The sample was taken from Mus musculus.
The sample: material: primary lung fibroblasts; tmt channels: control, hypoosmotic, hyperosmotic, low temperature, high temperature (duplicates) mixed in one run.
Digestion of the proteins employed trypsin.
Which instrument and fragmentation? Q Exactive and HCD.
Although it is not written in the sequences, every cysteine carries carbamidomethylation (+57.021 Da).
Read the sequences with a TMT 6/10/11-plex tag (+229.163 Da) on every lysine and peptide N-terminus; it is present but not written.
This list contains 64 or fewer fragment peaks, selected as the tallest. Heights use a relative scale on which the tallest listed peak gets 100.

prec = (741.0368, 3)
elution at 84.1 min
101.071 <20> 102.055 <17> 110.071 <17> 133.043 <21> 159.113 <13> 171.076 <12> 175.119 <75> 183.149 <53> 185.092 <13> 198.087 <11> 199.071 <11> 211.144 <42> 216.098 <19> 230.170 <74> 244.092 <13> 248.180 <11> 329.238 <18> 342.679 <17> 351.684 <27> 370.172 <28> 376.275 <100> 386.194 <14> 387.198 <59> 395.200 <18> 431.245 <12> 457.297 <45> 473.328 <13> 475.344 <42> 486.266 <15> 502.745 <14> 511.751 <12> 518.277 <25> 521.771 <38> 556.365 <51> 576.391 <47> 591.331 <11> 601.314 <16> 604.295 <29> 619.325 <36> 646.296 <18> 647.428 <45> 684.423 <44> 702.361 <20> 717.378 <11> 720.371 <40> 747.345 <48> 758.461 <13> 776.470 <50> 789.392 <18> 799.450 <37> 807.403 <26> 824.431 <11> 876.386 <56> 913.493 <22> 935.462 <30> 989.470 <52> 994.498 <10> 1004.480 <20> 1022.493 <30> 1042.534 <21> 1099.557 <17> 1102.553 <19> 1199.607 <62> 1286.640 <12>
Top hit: SGGSTTSQSPLLETCVPDR
Confidence in the match: 0.99
Precursor mass error: -0.4 ppm | Intensity explained: 47% | Bonds covered: 15 of 18 | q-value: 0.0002 | From protein: Prothrombin (F2, P00735) | Residues: 200-218 | Species: Bos taurus | Order not fixed by the main ion series: S1-G3, P17-D18
What each peak is: y1 at 175.119; y3 at 387.198; y4 at 486.266; y5 at 646.296; y6 at 747.345; y7 at 876.386; y8 at 989.470; y9 at 1102.553; y10 at 1199.607; y11 at 1286.640; b3 at 431.245; b4 at 518.277; b5 at 619.325; b6 at 720.371; b7 at 807.403; b8 at 935.462; b9 at 1022.493; y3-NH3 at 370.172; b5-H2O at 601.314; b6-H2O at 702.361; b7-H2O at 789.392; b9-H2O at 1004.480; a5 at 591.331; a9 at 994.498; Imm-Q at 101.071; Imm-E at 102.055; Imm-C(cam) at 133.043; whole tag at 230.170